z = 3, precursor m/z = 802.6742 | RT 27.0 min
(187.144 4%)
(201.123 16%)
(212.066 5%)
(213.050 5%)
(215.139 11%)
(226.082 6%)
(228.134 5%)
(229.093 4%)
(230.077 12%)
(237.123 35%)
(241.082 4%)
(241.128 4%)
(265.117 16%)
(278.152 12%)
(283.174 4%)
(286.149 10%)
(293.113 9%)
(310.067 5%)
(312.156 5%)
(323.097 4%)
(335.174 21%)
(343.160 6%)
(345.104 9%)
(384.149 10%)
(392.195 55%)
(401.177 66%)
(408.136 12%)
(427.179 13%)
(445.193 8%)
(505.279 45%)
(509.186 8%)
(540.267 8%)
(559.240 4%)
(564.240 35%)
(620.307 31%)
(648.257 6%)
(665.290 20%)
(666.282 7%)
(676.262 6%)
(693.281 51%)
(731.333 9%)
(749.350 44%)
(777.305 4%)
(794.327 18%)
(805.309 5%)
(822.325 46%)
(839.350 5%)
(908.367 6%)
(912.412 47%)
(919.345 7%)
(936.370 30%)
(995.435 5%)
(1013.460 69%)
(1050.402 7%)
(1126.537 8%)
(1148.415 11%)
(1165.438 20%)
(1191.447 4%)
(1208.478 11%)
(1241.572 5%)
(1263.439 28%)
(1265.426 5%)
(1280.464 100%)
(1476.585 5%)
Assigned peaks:
ion	m/z
y2+ +MK	278.152
y3+ +G	335.174
y4+ +G	392.195
y5+ +L	505.279
y6+ +D	620.307
y7+ +E	749.350
y8+ +Y	912.412
y9+ +T	1013.460
y10+ +I	1126.537
y11+ +D	1241.572
b2+ +RE	286.149
b3+ +D	401.177
b4+ +Y	564.240
b5+ +E	693.281
b6+ +E	822.325
b7+ +N	936.370
b8+ +N	1050.402
b9+ +D	1165.438
b10+ +D	1280.464
y7-H2O+	731.333
b3-NH3+	384.149
b5-NH3+	676.262
b7-NH3+	919.345
b9-NH3+	1148.415
b10-NH3+	1263.439
b12-H2O+	1476.585
a5+	665.290
a6+	794.327
a7+	908.367
int(IT-CO)	187.144
int(IT)	215.139
int(LGG)	228.134
int(NN)	229.093
int(ND)	230.077
int(TY-CO)	237.123
int(TY)	265.117
int(YE)	293.113
int(DLGG)	343.160
int(NDD)	345.104
int(EDY)	408.136
int(DDIT)	445.193
int(TYED)	509.186
Likeliest peptide: REDYEENNDDITYEDLGGMK (confidence 99%)
Theoretical neutral mass: 2404.9965 Da; Precursor error: +1.8 ppm; Bonds covered: 17 of 19; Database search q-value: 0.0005

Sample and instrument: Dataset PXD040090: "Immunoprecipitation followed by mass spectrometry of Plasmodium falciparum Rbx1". Organism(s): Plasmodium falciparum 3D7. Conditions of this sample: genotype: episomal PfRbx1-myc expression; treatment: Myc-Trap immunoprecipitation; extract: anti-Myc immunoprecipitate eluate. Digested with trypsin. The spectra come from Q Exactive HF, and fragmentation was by HCD.